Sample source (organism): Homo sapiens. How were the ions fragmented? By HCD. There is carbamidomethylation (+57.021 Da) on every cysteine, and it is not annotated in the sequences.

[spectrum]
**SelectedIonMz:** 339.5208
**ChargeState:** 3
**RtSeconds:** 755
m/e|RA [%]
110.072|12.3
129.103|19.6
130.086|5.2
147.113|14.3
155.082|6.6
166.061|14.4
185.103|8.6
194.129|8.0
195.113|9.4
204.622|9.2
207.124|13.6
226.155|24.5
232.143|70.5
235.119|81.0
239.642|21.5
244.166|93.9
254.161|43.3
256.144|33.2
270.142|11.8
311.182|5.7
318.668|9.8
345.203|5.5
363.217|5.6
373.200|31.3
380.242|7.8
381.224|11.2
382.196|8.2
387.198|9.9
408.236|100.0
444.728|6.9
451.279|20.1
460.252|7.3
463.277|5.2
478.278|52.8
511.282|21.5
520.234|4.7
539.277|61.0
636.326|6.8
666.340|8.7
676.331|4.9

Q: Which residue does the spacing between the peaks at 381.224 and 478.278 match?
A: The gap amounts to 97.054; the matching residue is proline (P) at residue mass 97.053.

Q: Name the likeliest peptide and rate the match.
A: PRPGMPHPK
Reliability: 0.99
Lower-ranked matches: nothing close

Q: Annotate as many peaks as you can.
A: 408.236 = b4 | 244.166 = y2 | 235.119 = int PH | 539.277 = b5 | 478.278 = y4 | 254.161 = b2 | 226.155 = y2-H2O | 239.642 = y4 2+ | 511.282 = a5 | 129.103 = y1-H2O | 147.113 = y1 | 207.124 = int PH-CO | 110.072 = immonium H | 270.142 = b5 2+ | 381.224 = y3 | 387.198 = b7 2+ | 318.668 = b6 2+ | 204.622 = b4 2+ | 666.340 = y6 | 382.196 = y7 2+ | 380.242 = a4 | 460.252 = y8 2+ | 636.326 = b6 | 155.082 = int PG | 311.182 = int RPG | 363.217 = y3-H2O | 130.086 = y1-NH3 | 520.234 = int PGMPH

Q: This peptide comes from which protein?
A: PILR alpha-associated neural protein (PIANP, Q8IYJ0), residues 259 to 267.

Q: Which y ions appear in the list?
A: y1, y2, y3, y4, y6, y7 and y8.

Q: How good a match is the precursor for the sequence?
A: The computed m/z is 339.5201; the error is therefore +2.0 ppm.

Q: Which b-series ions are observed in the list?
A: b2, b4, b5, b6 and b7.